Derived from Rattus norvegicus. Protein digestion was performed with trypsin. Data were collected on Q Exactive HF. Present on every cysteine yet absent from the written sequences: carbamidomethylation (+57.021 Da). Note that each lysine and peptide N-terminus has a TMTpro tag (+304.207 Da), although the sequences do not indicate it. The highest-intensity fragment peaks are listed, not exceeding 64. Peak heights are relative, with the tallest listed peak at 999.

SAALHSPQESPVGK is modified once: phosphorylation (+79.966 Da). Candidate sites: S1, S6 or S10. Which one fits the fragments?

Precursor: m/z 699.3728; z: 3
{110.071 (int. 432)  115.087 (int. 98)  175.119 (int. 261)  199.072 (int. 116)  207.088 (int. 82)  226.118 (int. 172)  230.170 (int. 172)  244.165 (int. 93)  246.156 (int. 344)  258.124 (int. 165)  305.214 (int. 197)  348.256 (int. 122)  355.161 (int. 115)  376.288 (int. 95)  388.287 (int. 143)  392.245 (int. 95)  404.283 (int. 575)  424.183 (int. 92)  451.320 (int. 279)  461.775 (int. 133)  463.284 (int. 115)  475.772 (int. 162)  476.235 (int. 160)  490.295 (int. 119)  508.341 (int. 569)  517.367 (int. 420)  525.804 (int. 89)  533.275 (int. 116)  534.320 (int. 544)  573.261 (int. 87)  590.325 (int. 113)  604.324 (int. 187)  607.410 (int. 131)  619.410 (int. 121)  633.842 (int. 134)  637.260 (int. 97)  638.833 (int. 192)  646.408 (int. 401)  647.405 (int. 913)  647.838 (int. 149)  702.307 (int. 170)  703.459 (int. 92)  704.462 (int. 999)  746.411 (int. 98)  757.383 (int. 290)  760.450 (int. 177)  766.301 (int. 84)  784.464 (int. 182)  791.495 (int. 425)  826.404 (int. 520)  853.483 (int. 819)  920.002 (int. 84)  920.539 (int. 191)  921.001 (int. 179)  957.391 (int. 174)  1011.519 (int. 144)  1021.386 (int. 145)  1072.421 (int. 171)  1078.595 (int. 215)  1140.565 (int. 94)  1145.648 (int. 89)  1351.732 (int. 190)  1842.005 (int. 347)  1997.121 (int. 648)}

b6(2+) at 476.235, y5 at 791.495 and y6 at 920.539 will fit S6 but will not fit S10. Localization to S6 is in line with b3 at 534.320, b4 at 647.405 and b5 at 784.464; localization to S1 is not. S6 is the modified position, so the peptide reads SAALHS[Phospho]PQESPVGK.

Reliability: 0.99
Peak labels: 110.07 immonium H, 226.12 internal-PQ, 305.21 cleaved tag, 355.16 internal-PQE, 392.25 b1, 451.32 y1, 463.28 b2, 475.77 b7-H3PO4(2+), 476.24 b6(2+), 508.34 y2, 534.32 b3, 604.32 b9-H3PO4(2+), 607.41 y3, 619.41 a4, 647.41 b4, 647.84 b10-H3PO4(2+), 704.46 y4, 784.46 b5, 791.50 y5, 853.48 b6-H3PO4, 920.54 y6, 1078.60 b8-H3PO4, 1145.65 y8, 1351.73 y10-H3PO4